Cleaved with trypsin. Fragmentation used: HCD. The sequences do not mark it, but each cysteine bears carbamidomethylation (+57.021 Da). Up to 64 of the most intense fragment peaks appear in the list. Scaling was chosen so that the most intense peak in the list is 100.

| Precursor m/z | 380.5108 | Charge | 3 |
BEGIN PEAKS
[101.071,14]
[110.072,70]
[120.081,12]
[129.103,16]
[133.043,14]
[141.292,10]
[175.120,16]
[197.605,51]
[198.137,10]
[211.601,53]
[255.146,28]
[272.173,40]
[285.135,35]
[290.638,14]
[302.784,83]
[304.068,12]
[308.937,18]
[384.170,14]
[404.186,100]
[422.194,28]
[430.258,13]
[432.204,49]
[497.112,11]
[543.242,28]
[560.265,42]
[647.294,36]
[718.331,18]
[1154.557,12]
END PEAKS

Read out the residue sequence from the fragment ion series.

The precursor sits at m/z 380.5108 with charge 3+, so the neutral mass is 1138.511 Da.

Start at 19.018 (water plus a proton) and follow the y series from the C-terminus:
y1 175.120: +156.102 = R
y2 272.173: +97.053 = P
y3 432.204: +160.031 = C(+57.02)
y4 560.265: +128.061 = Q
y5 647.294: +87.029 = S
y6 718.331: +71.037 = A
Intact peptide (MH+) less the final y ion: 421.19 = an unread stretch

b ions, from the N-terminus, starting at a proton (1.007):
b2 285.135: +284.128 = a gap, perhaps F + H
b3 422.194: +137.059 = H

What the steps support is [284.128]HASQCPR; they leave the rest open.

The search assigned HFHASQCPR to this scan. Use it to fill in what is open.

284.128 Da is HF, whose residues add up to 284.127.
Calculated mass 1138.509 Da; observed 1138.511 Da.

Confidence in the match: 99%
Annotated peaks: 175.120 = y1, 272.173 = y2, 432.204 = y3, 560.265 = y4, 647.294 = y5, 718.331 = y6, 285.135 = b2, 422.194 = b3, 211.601 = b3^2, 290.638 = b5^2, 255.146 = y2-NH3, 404.186 = b3-H2O, 101.071 = Imm-Q, 110.072 = Imm-H, 120.081 = Imm-F, 133.043 = Imm-C(cam)